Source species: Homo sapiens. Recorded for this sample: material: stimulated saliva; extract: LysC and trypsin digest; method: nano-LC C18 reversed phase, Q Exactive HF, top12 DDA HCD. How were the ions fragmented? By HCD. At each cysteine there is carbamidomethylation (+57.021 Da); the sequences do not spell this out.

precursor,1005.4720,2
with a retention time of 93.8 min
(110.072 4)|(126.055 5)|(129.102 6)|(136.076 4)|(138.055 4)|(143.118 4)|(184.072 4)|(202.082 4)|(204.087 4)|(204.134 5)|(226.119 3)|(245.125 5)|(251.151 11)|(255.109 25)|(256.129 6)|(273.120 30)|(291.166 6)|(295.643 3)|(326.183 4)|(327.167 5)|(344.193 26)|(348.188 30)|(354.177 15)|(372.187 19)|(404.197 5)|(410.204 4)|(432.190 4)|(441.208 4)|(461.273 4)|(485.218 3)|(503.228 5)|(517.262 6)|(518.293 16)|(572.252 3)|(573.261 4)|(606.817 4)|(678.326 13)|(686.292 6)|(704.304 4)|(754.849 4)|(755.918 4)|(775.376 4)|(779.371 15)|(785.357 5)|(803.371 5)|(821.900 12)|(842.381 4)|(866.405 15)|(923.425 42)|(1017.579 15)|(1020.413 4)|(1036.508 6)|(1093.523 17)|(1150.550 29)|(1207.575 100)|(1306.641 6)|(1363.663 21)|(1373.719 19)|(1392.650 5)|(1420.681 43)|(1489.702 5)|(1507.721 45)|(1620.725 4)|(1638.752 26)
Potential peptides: {"GGSAVMSGGVGGGLGSTCGLGSGK": "high, 99%"}
Modifications: only the fixed ones | Elemental formula: C79H136N26O31S2 | Mass error: -0.6 ppm | Protein: Keratin, type II cytoskeletal 78 (KRT78, Q8N1N4) | Protein positions: 438-461 | Organism: Homo sapiens | Precursor neutral mass: 2008.929 Da
What each peak is: 204.134: y2 +GK; 291.166: y3 +S; 348.188: y4 +G; 461.273: y5 +L; 518.293: y6 +G; 678.326: y7 +C; 779.371: y8 +T; 866.405: y9 +S; 923.425: y10 +G; 1036.508: y11 +L; 1093.523: y12 +G; 1150.550: y13 +G; 1207.575: y14 +G; 1306.641: y15 +V; 1363.663: y16 +G; 1420.681: y17 +G; 1507.721: y18 +S; 1638.752: y19 +M; 202.082: b3 +GGS; 273.120: b4 +A; 372.187: b5 +V; 503.228: b6 +M; 704.304: b9 +SGG; 803.371: b10 +V; 129.102: y1-H2O; 1489.702: y18-H2O; 184.072: b3-H2O; 255.109: b4-H2O; 354.177: b5-H2O; 485.218: b6-H2O; 572.252: b7-H2O; 686.292: b9-H2O; 785.357: b10-H2O; 842.381: b11-H2O; 245.125: a4; 344.193: a5; 775.376: a10; 432.190: internal TCGL